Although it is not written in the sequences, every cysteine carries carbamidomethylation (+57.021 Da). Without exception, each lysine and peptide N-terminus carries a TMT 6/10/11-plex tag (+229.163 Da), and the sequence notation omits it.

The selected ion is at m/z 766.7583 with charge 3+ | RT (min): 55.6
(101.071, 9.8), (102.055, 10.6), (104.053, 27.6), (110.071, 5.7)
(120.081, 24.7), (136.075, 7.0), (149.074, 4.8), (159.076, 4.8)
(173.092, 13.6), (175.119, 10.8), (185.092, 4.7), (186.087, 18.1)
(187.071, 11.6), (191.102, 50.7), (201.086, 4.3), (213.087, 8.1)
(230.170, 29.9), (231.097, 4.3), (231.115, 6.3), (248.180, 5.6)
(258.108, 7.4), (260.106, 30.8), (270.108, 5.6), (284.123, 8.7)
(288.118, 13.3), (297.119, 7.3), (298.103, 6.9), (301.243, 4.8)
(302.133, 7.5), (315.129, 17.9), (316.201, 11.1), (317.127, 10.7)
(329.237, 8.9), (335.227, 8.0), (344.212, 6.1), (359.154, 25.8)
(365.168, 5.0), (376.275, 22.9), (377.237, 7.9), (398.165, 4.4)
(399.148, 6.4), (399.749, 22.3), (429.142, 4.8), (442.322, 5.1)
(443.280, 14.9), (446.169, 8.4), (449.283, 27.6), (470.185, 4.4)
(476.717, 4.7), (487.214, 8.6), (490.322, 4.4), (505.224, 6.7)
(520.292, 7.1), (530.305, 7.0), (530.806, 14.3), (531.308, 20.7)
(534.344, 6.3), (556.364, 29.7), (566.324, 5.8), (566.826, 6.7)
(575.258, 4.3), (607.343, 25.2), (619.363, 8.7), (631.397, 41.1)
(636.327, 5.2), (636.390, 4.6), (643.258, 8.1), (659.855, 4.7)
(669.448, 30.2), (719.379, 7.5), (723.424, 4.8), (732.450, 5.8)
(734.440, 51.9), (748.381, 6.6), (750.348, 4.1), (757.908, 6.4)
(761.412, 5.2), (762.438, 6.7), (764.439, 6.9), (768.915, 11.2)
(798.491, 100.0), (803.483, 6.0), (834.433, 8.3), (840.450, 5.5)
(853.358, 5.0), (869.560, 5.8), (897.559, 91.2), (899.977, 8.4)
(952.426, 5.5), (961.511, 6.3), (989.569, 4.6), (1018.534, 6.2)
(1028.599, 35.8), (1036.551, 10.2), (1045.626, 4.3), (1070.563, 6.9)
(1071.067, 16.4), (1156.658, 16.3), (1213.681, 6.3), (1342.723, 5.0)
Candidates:
  FLELAGQAAEGVVMPGTK with a sodium ion in place of a proton (+21.982 Da) (unlocalised) (40%)
Precursor neutral mass: 2297.253 Da
Matched peaks: 101.07: imm Q; 102.06: imm E; 104.05: imm M; 120.08: imm F; 230.17: tag ion; 316.20: y4++; 376.28: y1; 377.24: b1; 490.32: b2; 534.34: y3; 619.36: b3; 631.40: y4; 732.45: b4; 762.44: y5; 803.48: b5; 840.45: y15++; 961.51: y17++

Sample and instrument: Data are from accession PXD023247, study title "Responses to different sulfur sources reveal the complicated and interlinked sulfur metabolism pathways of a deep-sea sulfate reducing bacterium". The sample is from Oceanidesulfovibrio marinus. The protease here was trypsin. Recorded with HCD fragmentation (instrument: Q Exactive Plus).